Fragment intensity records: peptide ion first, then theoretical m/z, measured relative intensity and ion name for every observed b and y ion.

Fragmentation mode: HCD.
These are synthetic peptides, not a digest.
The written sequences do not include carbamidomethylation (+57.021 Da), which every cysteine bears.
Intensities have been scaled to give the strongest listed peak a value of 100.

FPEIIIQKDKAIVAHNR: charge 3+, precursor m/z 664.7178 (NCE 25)
175.119 / 9% <y1+>,
245.128 / 32% <b2+>,
289.162 / 5% <y2+>,
374.171 / 41% <b3+>,
390.727 / 9% <y7++>,
426.221 / 23% <y3+>,
454.775 / 23% <y8++>,
487.255 / 27% <b4+>,
497.258 / 50% <y4+>,
512.288 / 9% <y9++>,
576.336 / 14% <y10++>,
596.326 / 68% <y5+>,
600.339 / 23% <b5+>,
606.853 / 23% <b10++>,
640.365 / 27% <y11++>,
642.372 / 36% <b11++>,
696.907 / 73% <y12++>,
698.914 / 45% <b12++>,
709.410 / 36% <y6+>,
713.423 / 9% <b6+>,
748.448 / 23% <b13++>,
753.449 / 100% <y13++>,
780.448 / 32% <y7+>,
783.966 / 9% <b14++>,
809.991 / 59% <y14++>,
874.513 / 100% <y15++>,
908.542 / 9% <y8+>,
923.039 / 32% <y16++>,
1023.569 / 5% <y9+>

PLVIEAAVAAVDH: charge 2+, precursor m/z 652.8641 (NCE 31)
156.077 / 24% <y1+>,
211.144 / 100% <b2+>,
271.104 / 23% <y2+>,
310.213 / 75% <b3+>,
370.172 / 12% <y3+>,
423.297 / 14% <b4+>,
441.209 / 15% <y4+>,
512.246 / 23% <y5+>,
552.339 / 9% <b5+>,
611.315 / 14% <y6+>,
623.376 / 7% <b6+>,
682.352 / 17% <y7+>,
694.413 / 8% <b7+>,
753.389 / 26% <y8+>,
793.482 / 4% <b8+>,
864.519 / 1% <b9+>,
882.432 / 34% <y9+>,
935.556 / 2% <b10+>,
995.516 / 38% <y10+>,
1094.584 / 26% <y11+>,
1207.668 / 4% <y12+>

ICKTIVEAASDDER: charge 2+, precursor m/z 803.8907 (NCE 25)
274.122 / 50% <b2+>,
304.162 / 44% <y2+>,
402.217 / 25% <b3+>,
419.188 / 6% <y3+>,
503.265 / 31% <b4+>,
616.349 / 25% <b5+>,
621.247 / 19% <y5+>,
667.333 / 69% <y12++>,
692.285 / 25% <y6+>,
715.417 / 25% <b6+>,
747.349 / 44% <y13++>,
763.322 / 38% <y7+>,
844.460 / 12% <b7+>,
892.364 / 62% <y8+>,
915.497 / 12% <b8+>,
986.534 / 12% <b9+>,
991.433 / 100% <y9+>,
1104.517 / 50% <y10+>,
1205.564 / 81% <y11+>,
1303.620 / 19% <b12+>,
1333.659 / 25% <y12+>

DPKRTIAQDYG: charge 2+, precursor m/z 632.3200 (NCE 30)
213.087 / 2% <b2+>,
239.103 / 16% <y2+>,
354.130 / 4% <y3+>,
455.759 / 66% <b8++>,
482.188 / 3% <y4+>,
513.272 / 34% <b9++>,
526.280 / 3% <y9++>,
553.225 / 2% <y5+>,
574.807 / 100% <y10++>,
594.804 / 9% <b10++>,
711.415 / 4% <b6+>,
782.452 / 5% <b7+>,
910.510 / 14% <b8+>,
923.458 / 3% <y8+>,
1025.537 / 9% <b9+>,
1051.553 / 1% <y9+>

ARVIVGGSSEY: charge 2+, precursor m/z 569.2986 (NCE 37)
182.081 / 100% <y1+>,
228.146 / 13% <b2+>,
270.187 / 1% <b5++>,
298.698 / 2% <b6++>,
311.124 / 2% <y2+>,
327.214 / 14% <b3+>,
398.156 / 1% <y3+>,
440.298 / 36% <b4+>,
539.366 / 42% <b5+>,
596.388 / 18% <b6+>,
653.409 / 32% <b7+>,
740.441 / 23% <b8+>,
827.473 / 23% <b9+>,
956.516 / 29% <b10+>

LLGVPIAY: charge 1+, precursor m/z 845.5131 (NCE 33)
182.081 / 3% <y1+>,
227.175 / 18% <b2+>,
253.118 / 13% <y2+>,
284.197 / 42% <b3+>,
366.202 / 4% <y3+>,
383.265 / 8% <b4+>,
463.255 / 100% <y4+>,
480.318 / 4% <b5+>,
562.324 / 2% <y5+>,
593.402 / 2% <b6+>,
664.439 / 4% <b7+>

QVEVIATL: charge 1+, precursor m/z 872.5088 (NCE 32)
228.134 / 37% <b2+>,
233.150 / 7% <y2+>,
304.187 / 3% <y3+>,
357.177 / 100% <b3+>,
456.245 / 82% <b4+>,
569.329 / 16% <b5+>,
640.366 / 5% <b6+>